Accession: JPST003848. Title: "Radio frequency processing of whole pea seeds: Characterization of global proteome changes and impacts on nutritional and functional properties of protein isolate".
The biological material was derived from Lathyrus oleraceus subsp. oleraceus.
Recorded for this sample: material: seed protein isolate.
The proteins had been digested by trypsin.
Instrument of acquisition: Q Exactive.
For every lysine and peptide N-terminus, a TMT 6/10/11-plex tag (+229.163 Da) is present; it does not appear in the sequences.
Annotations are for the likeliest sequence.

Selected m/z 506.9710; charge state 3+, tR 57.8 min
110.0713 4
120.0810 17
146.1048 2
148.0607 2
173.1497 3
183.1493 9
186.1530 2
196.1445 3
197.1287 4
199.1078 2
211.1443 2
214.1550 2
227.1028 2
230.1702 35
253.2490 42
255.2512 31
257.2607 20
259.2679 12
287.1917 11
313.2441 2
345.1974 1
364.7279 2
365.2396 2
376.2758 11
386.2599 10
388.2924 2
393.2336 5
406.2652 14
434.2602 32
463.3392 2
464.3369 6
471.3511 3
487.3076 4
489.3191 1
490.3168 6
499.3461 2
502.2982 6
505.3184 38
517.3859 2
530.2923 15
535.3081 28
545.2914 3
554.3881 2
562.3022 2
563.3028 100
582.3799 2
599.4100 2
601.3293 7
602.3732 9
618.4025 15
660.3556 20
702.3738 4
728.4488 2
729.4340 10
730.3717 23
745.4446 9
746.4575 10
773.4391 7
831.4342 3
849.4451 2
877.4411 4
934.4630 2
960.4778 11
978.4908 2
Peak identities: y1 +E (148.0607); y2 +K (505.3184); y3 +I (618.4025); y4 +Q (746.4575); b1 +G (287.1917); b2 +F (434.2602); b3 +E (563.3028); b4 +P (660.3556); b5 +I (773.4391); y2-H2O (487.3076); y4-H2O (728.4488); y4-NH3 (729.4340); y4-H2O 2+ (364.7279); b3-H2O (545.2914); a2 (406.2652); a3 (535.3081); a5 (745.4446); int PI-CO (183.1493); int EP-CO (199.1078); int PI (211.1443); int EP (227.1028); int IK (471.3511); int QIK (599.4100); imm. F (120.0810); tag ion (230.1702)
Possible peptides: {"GFEPIQIKE": "very strong, 99%"}
Modified residues: only the fixed ones
Theoretical neutral mass: 1517.8859 Da
Matched intensity: 58%
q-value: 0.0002
Protein's organism: Pisum sativum
Observed mass: 1517.891 Da
Order taken from the database: none
Probably co-isolated: YHAEFTPLFSPEK, charge 4, m/z 506.78; its peaks: y1 (376.2758); b2 (530.2923); b3 (601.3293); y3 (602.3732); b4 (730.3717); b5 (877.4411); b6 (978.4908)